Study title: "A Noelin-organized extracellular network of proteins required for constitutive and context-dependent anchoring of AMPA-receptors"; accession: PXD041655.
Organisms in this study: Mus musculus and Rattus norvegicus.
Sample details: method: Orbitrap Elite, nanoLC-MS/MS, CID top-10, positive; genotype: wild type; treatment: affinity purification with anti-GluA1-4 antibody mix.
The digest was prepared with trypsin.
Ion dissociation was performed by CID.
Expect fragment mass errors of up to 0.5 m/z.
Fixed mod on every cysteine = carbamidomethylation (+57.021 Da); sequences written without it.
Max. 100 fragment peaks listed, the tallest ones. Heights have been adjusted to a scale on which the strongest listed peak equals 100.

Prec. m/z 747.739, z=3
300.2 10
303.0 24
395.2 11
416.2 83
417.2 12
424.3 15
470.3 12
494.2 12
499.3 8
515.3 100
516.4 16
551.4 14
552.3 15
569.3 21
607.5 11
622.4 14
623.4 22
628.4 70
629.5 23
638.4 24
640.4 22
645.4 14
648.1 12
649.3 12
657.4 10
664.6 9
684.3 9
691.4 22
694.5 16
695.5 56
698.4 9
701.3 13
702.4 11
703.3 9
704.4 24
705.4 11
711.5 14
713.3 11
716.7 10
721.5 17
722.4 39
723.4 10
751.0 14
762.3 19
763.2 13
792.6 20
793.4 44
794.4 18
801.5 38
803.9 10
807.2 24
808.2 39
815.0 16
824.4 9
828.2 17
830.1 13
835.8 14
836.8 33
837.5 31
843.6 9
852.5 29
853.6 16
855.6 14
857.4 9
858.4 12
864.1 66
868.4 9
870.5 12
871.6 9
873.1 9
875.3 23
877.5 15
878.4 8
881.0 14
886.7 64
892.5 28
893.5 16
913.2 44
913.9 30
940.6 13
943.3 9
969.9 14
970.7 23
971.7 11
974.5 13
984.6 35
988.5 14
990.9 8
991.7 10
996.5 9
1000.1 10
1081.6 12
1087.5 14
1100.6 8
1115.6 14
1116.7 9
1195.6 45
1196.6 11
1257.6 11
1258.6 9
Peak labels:
y4 515.3
y3 416.2
y5 628.4
b15 2+ 864.1
y15 2+ 886.7
y11 2+ 695.5
b16 2+ 913.2
y13 2+ 801.5
y8 984.6
y14 2+ 836.8
b8 852.5
y10 2+ 638.4
y2 303.0
b6 640.4
b5 569.3
b8 M+1 853.6
y4 M+1 516.4
b5-NH3 552.3
y9 1115.6
b13 2+ 751.0
y7 870.5
y3 M+1 417.2
b11 1257.6
y17 2+ 1000.1
b11 M+1 1258.6
y9 M+1 1116.7
Assignment: ELNIVAVLNCMNELLVLQR
Certainty: 99%
Could also be: none found
Chemical formula: C97H169N27O29S2
Share of listed intensity explained: 43%
Bond coverage: 14 of 18
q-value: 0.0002
Protein's organism: Mus musculus
Measured neutral mass: 2240.195 Da